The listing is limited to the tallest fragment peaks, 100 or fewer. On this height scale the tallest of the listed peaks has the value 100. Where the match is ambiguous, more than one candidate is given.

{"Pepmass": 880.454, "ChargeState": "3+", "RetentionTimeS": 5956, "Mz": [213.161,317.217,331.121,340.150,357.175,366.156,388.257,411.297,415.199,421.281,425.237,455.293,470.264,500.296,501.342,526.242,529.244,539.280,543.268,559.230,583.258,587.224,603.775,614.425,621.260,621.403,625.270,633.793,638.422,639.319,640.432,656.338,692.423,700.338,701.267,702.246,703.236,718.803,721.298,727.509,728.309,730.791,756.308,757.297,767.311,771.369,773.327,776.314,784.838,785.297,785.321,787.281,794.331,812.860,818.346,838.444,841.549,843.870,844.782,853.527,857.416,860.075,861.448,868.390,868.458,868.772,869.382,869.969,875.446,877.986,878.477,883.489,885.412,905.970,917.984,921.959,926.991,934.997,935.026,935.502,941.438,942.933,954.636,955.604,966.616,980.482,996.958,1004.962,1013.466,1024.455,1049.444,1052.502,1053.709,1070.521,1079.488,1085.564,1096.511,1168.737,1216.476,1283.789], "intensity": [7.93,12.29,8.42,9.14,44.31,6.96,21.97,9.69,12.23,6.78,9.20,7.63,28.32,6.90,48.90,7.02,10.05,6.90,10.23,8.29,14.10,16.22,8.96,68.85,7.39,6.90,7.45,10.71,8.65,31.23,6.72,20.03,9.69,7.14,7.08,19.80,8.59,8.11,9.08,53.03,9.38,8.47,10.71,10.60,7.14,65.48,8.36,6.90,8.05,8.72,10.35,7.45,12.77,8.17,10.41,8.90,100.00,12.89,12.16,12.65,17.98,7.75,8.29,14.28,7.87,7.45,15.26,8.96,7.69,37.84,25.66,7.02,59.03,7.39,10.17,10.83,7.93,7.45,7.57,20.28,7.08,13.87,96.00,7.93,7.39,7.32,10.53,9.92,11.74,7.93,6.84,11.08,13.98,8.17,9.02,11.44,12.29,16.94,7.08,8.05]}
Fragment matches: 317.217 y3; 388.257 y4; 501.342 y5; 614.425 y6; 727.509 y7; 841.549 y8; 421.281 y8 2+; 954.636 y9; 1053.709 y10; 1168.737 y11; 692.423 y13 2+; 877.986 y16 2+; 934.997 y17 2+; 1085.564 y19 2+; 357.175 b3; 470.264 b4; 656.338 b5; 771.369 b6; 885.412 b7; 1096.511 b9; 340.150 b3-NH3; 639.319 b5-NH3; 868.390 b7-NH3; 1079.488 b9-NH3; 857.416 a7; 213.161 internal-VL; 411.297 internal-ILIA; 415.199 internal-DIW; 529.244 internal-IWDN; 587.224 internal-PNC[Carbamidomethyl]TN
Possible peptides: {"QLDIWDNPNC[Carbamidomethyl]TNDVLNILIALGK": 0.99}
Formula: C116H187N31O37S
Matched intensity: 57%
Backbone bonds with an ion: 16 of 22
Neutral mass: 2638.340 Da
Order not shown by the fragments: Q1-D3, P8-N9, T11-N12, L21-K23

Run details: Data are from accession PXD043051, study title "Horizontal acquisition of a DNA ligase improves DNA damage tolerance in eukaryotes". The material is from Adineta vaga. Conditions of this sample: material: whole animal soluble protein extract. The protein sample was treated with trypsin for digestion. Source instrument: timsTOF Pro.